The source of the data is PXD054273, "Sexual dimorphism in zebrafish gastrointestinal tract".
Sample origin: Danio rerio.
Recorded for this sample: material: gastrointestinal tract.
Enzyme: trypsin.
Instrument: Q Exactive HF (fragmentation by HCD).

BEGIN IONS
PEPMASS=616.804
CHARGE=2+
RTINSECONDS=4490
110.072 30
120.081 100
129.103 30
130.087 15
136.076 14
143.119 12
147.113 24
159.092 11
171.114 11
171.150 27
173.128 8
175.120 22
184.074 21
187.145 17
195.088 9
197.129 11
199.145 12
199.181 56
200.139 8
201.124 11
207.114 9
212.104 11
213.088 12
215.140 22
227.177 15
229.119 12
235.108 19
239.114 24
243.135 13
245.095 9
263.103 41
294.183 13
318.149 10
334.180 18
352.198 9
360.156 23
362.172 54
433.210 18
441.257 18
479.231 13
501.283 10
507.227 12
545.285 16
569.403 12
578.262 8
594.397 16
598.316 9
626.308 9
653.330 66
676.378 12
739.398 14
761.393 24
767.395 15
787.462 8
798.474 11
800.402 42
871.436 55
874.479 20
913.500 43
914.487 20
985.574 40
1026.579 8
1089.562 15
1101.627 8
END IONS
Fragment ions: 120.081 -> Imm-F; 129.103 -> y1-H2O; 130.087 -> y1-NH3; 147.113 -> y1; 235.108 -> a2; 245.095 -> b2-H2O; 263.103 -> b2; 294.183 -> y2; 334.180 -> a3; 360.156 -> int. FPD; 362.172 -> b3; 433.210 -> b4; 441.257 -> y3; 507.227 -> int. FPDF; 653.330 -> y5; 800.402 -> y6; 871.436 -> y7
Best hit: (+27.99)-SFVAFPDFFK
Match confidence: 80%
Alternative assignments: S(+27.99)FVAFPDFFK - 10%
The peaks do not settle the modification site.
Protein: Sucrase-isomaltase, intestinal (si, A0AC58HWA7)
Protein positions: 1340-1349
Taxon: Danio rerio